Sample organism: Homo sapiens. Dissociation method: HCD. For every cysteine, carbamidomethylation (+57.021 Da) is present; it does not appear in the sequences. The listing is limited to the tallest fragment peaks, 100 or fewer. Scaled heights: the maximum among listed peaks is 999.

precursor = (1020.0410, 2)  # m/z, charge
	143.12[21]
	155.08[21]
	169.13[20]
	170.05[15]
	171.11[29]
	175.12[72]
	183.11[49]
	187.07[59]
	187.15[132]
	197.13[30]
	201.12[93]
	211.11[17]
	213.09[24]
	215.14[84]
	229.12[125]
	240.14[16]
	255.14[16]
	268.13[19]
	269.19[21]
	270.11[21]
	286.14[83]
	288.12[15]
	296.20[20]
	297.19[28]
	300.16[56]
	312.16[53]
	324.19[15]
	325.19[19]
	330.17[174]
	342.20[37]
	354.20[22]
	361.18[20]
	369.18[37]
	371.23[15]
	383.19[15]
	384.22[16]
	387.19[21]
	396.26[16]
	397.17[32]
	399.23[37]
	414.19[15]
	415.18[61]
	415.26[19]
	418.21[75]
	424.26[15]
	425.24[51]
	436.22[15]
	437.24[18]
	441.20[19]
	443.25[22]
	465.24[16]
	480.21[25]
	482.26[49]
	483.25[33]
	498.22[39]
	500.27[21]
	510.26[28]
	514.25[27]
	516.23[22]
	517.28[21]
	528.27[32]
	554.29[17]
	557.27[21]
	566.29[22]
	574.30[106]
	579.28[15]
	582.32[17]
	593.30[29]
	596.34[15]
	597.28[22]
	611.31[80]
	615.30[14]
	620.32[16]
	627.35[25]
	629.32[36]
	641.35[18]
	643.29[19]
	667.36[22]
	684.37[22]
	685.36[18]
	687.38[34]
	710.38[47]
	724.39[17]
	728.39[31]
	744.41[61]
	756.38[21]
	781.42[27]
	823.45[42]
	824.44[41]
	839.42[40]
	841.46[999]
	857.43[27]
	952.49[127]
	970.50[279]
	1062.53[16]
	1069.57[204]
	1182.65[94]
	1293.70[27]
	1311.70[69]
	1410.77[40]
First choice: TLDLGEVELVEPGLGVGGER 99%
Molecular formula: C88H147N23O32; Precursor mass error: +4.5 ppm; Cleavages seen: 15 of 19; Species: Homo sapiens; Neutral mass: 2038.067 Da
Marked peaks: {"143.12": "int. LG-28", "155.08": "int. PG", "171.11": "int. LG", "175.12": "y1", "187.07": "int. GE", "187.15": "a2", "197.13": "b2-18", "201.12": "int. LD-28", "215.14": "b2", "229.12": "int. LD", "286.14": "int. DLG", "300.16": "int. LGE", "312.16": "b3-18", "325.19": "int. PGLG", "330.17": "b3", "342.20": "int. LDL", "361.18": "y3", "383.19": "int. VEPG", "399.23": "int. LDLG", "415.18": "int. DLGE", "415.26": "a4", "418.21": "y4", "424.26": "int. PGLGV", "425.24": "b4-18", "443.25": "b4", "482.26": "b5-18", "500.27": "b5", "517.28": "y5", "557.27": "y6-17", "574.30": "y6", "611.31": "b6-18", "629.32": "b6", "687.38": "y7", "710.38": "b7-18", "728.39": "b7", "744.41": "y8", "823.45": "y9-18", "824.44": "y9-17", "839.42": "b8-18", "841.46": "y9", "857.43": "b8", "1182.65": "y12", "1293.70": "y13-18", "1311.70": "y13", "1410.77": "y14"}